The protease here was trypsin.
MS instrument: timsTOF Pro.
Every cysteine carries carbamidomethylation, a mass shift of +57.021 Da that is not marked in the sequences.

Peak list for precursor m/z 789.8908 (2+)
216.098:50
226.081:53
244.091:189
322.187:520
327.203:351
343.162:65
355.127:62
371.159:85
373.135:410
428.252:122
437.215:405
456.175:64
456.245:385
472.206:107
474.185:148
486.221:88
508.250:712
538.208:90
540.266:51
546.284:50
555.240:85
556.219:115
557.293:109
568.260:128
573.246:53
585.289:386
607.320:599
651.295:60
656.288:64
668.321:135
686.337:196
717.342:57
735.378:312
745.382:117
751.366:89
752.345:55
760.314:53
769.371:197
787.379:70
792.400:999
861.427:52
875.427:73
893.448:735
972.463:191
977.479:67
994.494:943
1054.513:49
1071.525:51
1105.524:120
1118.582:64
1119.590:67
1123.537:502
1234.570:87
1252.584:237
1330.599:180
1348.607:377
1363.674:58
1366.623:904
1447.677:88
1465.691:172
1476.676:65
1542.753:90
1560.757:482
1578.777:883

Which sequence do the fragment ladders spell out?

For precursor m/z 789.8908 and charge 2+: neutral mass 1577.767 Da.

y ions, from the C-terminus, starting at water plus a proton (19.018):
y2 322.187: +303.169 = a mass that would fit F + R
y3 437.215: +115.028 = D
y4 508.250: +71.035 = A
y5 607.320: +99.070 = V
y6 735.378: +128.058 = Q
y7 792.400: +57.022 = G
y8 893.448: +101.048 = T
y9 994.494: +101.046 = T
y10 1123.537: +129.043 = E
y11 1252.584: +129.047 = E
y12 1366.623: +114.039 = N
y13 1465.691: +99.068 = V
From: last y ion; to: whole peptide (MH+); difference: 113.08 = L/I

b-ion ladder, read starting at the N-terminus, from a single proton (1.007):
b? 327.203: +326.196 = a gap, not read here
b? 456.245: +129.042 = E
b? 585.289: +129.044 = E
b? 686.337: +101.048 = T
b? 787.379: +101.042 = T
b? 972.463: +185.084 = a mass that would fit A + N, or G + Q
b? 1071.525: +99.062 = V

Putting the steps together: LVNEETTGQVAD[303.169]. This is not a full sequence. L = Leu or Ile.

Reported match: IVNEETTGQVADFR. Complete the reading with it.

FR weighs 303.170, for the gap of 303.169.
Peptide mass: 1577.769 Da (calculated).

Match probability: 99%
Marked peaks:
y7 792.40
y9 994.49
y12 1366.62
precursor 1578.78
y8 893.45
y4 508.25
y5 607.32
y2 322.19
y10 1123.54
int. NEE 373.14
y3 437.22
b5 585.29
b4 456.25
y12-18 1348.61
b3 327.20
y6 735.38
y11 1252.58
b7-18 769.37
b6 686.34
b9 972.46
int. NE 244.09
y13 1465.69
int. NEET 474.19
b6-18 668.32
b5-17 568.26
a4 428.25
y10-18 1105.52
a5 557.29
int. VNEE 472.21
y13-18 1447.68
y11-18 1234.57
b7 787.38
int. VNE 343.16
int. NEE-18 355.13
int. NE-18 226.08
b10 1071.53
int. NE-28 216.10
b10-17 1054.51